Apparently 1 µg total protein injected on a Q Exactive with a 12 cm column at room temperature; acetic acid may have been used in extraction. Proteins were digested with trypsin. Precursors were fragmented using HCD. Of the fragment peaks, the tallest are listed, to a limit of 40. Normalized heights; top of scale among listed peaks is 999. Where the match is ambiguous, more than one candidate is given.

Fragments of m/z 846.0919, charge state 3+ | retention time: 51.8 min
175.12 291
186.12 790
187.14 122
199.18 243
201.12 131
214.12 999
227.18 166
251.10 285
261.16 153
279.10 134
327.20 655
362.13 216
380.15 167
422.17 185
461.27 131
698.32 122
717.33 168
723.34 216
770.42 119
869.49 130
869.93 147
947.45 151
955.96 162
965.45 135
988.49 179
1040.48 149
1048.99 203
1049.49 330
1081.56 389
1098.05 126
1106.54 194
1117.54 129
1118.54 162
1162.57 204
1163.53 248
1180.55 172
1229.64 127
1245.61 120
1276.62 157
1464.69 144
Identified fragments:
y2 +NK 261.16
y4 +TV 461.27
y7 +THA 770.42
y8 +V 869.49
y10 +PD 1081.56
y16++ 869.93
y18++ +GN(deam) 955.96
y19++ +W 1048.99
b2 +NV 214.12
b3 +I 327.20
y18-NH3++ 947.45
y19-NH3++ 1040.48
b11-H2O 1162.57
a2 186.12
internal II-CO 199.18
internal VT 201.12
internal II 227.18
y19++ isotope 1049.49
Suggested sequence: NVIIWGN(deam)HSGTQFPDVTHATVNK
Estimated confidence: 0.85
Precursor mass error: +1.3 ppm
Matched intensity: 58%
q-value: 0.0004
Precursor neutral mass: 2535.254 Da
Order not shown by the fragments: N1-V2, G6-N7, H8-F13, P14-D15, T17-A19, T20-V21, N22-K23